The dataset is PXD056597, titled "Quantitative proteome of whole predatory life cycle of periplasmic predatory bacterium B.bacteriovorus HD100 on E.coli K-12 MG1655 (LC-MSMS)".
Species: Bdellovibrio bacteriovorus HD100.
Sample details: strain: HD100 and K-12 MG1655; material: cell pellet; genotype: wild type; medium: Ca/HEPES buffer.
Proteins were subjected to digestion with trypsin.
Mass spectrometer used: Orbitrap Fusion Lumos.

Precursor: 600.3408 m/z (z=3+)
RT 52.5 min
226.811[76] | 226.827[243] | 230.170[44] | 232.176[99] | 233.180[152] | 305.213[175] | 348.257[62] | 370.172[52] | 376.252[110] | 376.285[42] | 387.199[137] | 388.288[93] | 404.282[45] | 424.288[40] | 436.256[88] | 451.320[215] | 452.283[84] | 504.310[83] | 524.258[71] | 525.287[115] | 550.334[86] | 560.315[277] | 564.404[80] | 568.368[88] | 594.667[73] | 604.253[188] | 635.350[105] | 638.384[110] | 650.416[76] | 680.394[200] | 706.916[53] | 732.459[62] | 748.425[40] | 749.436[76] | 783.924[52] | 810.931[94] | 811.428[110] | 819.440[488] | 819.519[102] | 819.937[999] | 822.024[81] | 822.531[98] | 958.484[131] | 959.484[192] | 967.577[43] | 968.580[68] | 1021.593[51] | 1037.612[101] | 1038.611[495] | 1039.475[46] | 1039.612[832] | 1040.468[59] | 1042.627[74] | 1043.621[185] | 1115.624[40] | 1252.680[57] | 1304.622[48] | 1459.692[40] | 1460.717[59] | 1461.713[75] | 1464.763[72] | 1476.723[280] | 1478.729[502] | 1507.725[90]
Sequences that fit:
1. [TMTpro]-FIDYK[TMTpro]HPDR - probable, 90%
Formula: C71[13C]14H129N17[15N]4O21; Calculated monoisotopic mass: 1798.0023 Da; Share of listed intensity explained: 14%; Cleavages seen: 4 of 8; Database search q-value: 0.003; Organism: Bdellovibrio bacteriovorus; Neutral mass: 1798.001 Da
Peak identities:
- 305.213: intact tag
- 370.172: y3-NH3
- 387.199: y3
- 424.288: a1
- 452.283: b1
- 524.258: y4
- 560.315: y6 2+
- 594.667: precursor-NH3 3+
- 638.384: b5 2+
- 680.394: b3
- 706.916: b6 2+